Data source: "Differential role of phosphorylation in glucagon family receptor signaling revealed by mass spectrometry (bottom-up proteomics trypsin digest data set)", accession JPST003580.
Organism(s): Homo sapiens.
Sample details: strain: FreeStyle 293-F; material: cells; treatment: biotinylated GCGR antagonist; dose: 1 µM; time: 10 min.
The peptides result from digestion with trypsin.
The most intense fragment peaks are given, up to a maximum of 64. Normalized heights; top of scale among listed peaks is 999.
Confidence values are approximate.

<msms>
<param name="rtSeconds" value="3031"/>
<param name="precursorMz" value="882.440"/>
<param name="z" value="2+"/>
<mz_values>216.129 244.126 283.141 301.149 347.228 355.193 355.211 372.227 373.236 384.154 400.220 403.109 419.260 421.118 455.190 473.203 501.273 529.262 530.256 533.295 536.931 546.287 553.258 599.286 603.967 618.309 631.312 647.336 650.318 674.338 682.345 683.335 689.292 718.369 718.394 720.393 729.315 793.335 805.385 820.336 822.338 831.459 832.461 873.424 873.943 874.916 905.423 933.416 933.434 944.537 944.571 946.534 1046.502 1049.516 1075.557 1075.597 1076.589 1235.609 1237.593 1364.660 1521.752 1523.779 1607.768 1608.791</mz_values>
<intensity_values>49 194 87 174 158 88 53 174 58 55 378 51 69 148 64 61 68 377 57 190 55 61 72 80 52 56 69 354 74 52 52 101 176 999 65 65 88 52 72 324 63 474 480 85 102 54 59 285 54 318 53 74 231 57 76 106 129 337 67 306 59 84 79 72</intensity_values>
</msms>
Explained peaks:
mz,ion
347.23,y(3)
533.30,y(5)
647.34,y(6)
718.37,y(7)
831.46,y(8)
944.54,y(9)
1075.60,y(10)
1235.61,y(11)
618.31,y(11)(2+)
1364.66,y(12)
1607.77,y(15)
244.13,b(2)
301.15,b(3)
400.22,b(4)
529.26,b(5)
689.29,b(6)
820.34,b(7)
933.42,b(8)
1046.50,b(9)
283.14,b(3)-H2O
372.23,a(4)
905.42,a(8)
873.42,precursor-H2O(2+)
403.11,int. EC(+57.02)M-H2O
421.12,int. EC(+57.02)M
832.46,y(8)+i
Call: (+57.02)-VSGVEC(+57.02)MIIANDATVK (90%)
Calculated monoisotopic mass: 1762.8594 Da; Bond coverage: 12 of 15; Protein's organism: Homo sapiens; Order not fixed by the main ion series: D12-A13, T14-K16